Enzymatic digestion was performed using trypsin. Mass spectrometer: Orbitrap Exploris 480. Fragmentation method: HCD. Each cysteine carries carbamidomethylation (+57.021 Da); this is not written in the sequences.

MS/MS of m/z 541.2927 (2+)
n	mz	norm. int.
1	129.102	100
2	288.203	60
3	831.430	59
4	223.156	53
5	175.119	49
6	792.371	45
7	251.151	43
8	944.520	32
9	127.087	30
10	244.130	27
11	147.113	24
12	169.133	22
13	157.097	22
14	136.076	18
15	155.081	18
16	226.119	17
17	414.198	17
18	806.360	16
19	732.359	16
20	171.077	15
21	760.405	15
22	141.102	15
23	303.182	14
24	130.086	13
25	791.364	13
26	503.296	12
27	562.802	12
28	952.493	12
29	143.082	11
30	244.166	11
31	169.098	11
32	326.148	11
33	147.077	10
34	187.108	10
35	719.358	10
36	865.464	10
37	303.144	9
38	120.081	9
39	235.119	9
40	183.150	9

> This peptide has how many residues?
9 residues.

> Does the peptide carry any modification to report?
Nope.

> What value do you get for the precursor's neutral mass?
With 1.00728 as the proton mass, (m/z − 1.00728) × 2 = 1080.571 Da.

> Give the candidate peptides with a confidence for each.
HLVNDSQLR (confidence 0.99)

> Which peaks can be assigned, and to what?
| m/z | ion |
|---|---|
| 175.119 | y(1) |
| 223.156 | a(2) |
| 251.151 | b(2) |
| 288.203 | y(2) |
| 503.296 | y(4) |
| 732.359 | y(6) |
| 831.430 | y(7) |
| 944.520 | y(8) |